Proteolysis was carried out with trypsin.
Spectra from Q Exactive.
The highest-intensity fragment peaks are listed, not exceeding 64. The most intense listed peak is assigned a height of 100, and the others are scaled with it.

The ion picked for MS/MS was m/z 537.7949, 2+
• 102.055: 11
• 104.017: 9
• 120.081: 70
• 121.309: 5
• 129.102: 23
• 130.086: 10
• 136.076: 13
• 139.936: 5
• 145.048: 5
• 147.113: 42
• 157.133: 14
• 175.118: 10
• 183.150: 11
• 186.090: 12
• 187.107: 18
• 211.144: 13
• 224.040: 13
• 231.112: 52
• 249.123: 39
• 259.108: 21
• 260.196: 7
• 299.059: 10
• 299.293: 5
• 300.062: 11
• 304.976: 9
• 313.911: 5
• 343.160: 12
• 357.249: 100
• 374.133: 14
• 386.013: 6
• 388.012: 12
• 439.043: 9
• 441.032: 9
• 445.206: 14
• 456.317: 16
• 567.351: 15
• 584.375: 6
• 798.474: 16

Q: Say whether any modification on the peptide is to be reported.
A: The answer is no.

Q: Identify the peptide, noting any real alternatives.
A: EFDVQVPLK
Certainty: almost certain
Next best: none found

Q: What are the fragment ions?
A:
147.113: y1
260.196: y2
357.249: y3
456.317: y4
584.375: y5
798.474: y7
129.102: y1-H2O
130.086: y1-NH3
567.351: y5-NH3
259.108: b2-H2O
374.133: b3-H2O
102.055: a1
249.123: a2
183.150: PL-CO internal
211.144: PL internal
343.160: DVQ internal
120.081: imm F

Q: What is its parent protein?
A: Plipastatin synthase subunit A (ppsA, P39845), residues 1009 to 1017 (other genes whose proteins hold it: 2).

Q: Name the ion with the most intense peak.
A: mz=357.249; ion=y3; description=the last 3 residues (PLK), charge 1+

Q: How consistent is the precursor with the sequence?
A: m/z (calc) = 537.7951; error = -0.4 ppm.

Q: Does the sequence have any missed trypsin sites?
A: No site was missed.